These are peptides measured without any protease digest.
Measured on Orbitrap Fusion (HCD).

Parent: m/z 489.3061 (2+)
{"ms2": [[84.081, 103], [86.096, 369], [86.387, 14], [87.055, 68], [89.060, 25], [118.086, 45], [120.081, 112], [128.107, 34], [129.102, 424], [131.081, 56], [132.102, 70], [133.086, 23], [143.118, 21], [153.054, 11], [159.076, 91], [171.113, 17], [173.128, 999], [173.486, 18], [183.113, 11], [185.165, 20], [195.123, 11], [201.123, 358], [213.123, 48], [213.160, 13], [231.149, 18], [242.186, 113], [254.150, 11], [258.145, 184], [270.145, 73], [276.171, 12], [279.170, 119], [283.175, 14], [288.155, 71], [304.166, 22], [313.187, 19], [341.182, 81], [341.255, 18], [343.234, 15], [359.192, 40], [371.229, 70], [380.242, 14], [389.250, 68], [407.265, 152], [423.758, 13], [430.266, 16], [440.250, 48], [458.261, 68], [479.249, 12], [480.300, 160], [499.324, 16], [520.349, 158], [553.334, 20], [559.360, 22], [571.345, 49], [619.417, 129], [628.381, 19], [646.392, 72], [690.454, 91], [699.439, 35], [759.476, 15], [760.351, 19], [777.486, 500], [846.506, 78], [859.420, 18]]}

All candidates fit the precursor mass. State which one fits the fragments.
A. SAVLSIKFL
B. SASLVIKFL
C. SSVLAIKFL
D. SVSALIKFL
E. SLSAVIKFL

E, sequence SLSAVIKFL. b and y ion matches: 12 for A, 12 for B, 9 for C, 9 for D and 16 for E.

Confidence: very strong
Interpreted peaks: {"84.08": "K-NH3 immonium", "86.10": "L/I immonium", "120.08": "F immonium", "131.08": "internal SA-CO", "132.10": "y1+", "143.12": "internal AV-CO", "159.08": "internal SA", "171.11": "internal AV", "173.13": "a2+", "183.11": "b2-H2O+", "185.17": "internal VI-CO", "201.12": "b2+", "213.16": "internal VI", "242.19": "internal IK", "258.15": "internal SAV", "270.15": "b3-H2O+", "276.17": "internal KF", "279.17": "y2+", "288.16": "b3+", "341.18": "b4-H2O+", "341.26": "internal VIK", "359.19": "b4+", "371.23": "internal LSAV", "380.24": "y7-H2O++", "389.25": "y7++", "407.27": "y3+", "423.76": "b8++", "430.27": "a5+", "440.25": "b5-H2O+", "458.26": "b5+", "480.30": "p-H2O++", "520.35": "y4+", "553.33": "b6-H2O+", "571.35": "b6+", "619.42": "y5+", "690.45": "y6+", "699.44": "b7+", "759.48": "y7-H2O+", "777.49": "y7+", "846.51": "b8+"}